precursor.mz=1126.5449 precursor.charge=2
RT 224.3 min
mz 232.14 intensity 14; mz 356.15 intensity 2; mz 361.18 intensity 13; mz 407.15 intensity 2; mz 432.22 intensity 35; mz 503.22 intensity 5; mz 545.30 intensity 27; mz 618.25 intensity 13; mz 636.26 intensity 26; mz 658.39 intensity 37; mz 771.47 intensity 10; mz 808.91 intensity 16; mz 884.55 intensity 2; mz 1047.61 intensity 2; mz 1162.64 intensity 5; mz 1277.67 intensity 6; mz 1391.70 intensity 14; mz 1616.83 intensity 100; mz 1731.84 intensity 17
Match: TGAGSFDPQNDDYLILLAEGR
Match confidence: near certain, 99%
Mods: none | Intensity explained: 100% | Protein: Adenosylhomocysteinase (ahcY, A5WA09) | Location: 352-372 | Taxon: Pseudomonas putida | Observed mass: 2251.075 Da | Order not shown by the fragments: T1-F6, P8-Q9, G20-R21
Fragment ions: [(232.14, "y2"), (356.15, "b5-H2O"), (361.18, "y3"), (407.15, "int. GSFD"), (432.22, "y4"), (503.22, "b6-H2O"), (545.30, "y5"), (618.25, "b7-H2O"), (636.26, "b7"), (658.39, "y6"), (771.47, "y7"), (808.91, "y14^2"), (884.55, "y8"), (1047.61, "y9"), (1162.64, "y10"), (1277.67, "y11"), (1391.70, "y12"), (1616.83, "y14"), (1731.84, "y15")]

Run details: Species: Pseudomonas putida KT2440. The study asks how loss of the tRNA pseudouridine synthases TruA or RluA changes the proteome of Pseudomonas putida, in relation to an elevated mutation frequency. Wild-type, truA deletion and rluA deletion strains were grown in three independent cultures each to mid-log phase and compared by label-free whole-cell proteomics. Enzyme used for proteolysis: trypsin. Measured on LTQ Orbitrap XL.